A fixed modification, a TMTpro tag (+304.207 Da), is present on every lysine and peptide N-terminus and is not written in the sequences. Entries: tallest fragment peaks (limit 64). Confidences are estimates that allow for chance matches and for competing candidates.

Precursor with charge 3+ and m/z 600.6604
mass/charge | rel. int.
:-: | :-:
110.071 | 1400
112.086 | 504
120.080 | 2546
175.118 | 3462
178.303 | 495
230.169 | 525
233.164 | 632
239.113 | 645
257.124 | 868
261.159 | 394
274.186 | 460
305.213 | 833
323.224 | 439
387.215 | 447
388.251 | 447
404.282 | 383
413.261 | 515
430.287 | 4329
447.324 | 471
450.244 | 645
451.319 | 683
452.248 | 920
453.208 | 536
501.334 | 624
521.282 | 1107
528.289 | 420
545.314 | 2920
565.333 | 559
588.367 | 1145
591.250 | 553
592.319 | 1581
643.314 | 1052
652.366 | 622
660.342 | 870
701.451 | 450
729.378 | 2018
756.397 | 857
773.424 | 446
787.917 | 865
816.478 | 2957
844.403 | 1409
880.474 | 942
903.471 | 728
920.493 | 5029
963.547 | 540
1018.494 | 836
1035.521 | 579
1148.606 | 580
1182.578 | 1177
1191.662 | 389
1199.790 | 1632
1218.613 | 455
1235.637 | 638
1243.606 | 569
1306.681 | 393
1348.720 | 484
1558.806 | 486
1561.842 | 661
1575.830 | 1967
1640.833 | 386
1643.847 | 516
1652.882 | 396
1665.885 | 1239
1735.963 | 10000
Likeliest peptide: M[Oxidation]LSLDFLDDVRR
ID confidence: near certain
Mods: oxidation on M1 | Elemental formula: C72[13C]7H131N19[15N]2O24S | Calculated monoisotopic mass: 1798.9572 Da | Mass error: +1.2 ppm | Share of listed intensity explained: 55% | Bond coverage: 10 of 11 | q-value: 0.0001 | Neutral mass: 1798.959 Da | Residues the ladder does not order: V10-R11
Annotation: y1 175.12; y3 430.29; y4 545.31; y5 660.34; y6 773.42; y6++ 387.22; y7 920.49; y8 1035.52; y9 1148.61; y10 1235.64; y11 1348.72; y11+++ 450.24; b1 452.25; b2 565.33; b3 652.37; b5 880.47; y3-NH3 413.26; y4-NH3 528.29; y5-NH3 643.31; y6-NH3 756.40; y7-NH3 903.47; y8-NH3 1018.49; y10-NH3 1218.61; b2-CH4SO 501.33; b3-CH4SO 588.37; b4-CH4SO 701.45; b5-CH4SO 816.48; b6-CH4SO 963.55; b8-CH4SO 1191.66; b9-CH4SO 1306.68; b11-CH4SO 1561.84; int FL-CO 233.16; int FL 261.16; imm R-NH3 112.09; imm F 120.08; intact tag 305.21

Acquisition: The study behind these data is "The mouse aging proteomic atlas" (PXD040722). Taxon: Mus musculus. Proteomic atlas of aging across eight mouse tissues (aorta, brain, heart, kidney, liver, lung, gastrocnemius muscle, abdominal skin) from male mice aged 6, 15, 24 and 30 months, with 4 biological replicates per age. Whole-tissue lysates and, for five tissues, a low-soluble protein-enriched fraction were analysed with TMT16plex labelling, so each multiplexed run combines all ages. Experimental condition: strain: C57BL/6J; genotype: wild type; mixed in run: ages 6, 15, 24 and 30 months. The proteins had been digested by trypsin. Spectrometer: Orbitrap Fusion Lumos.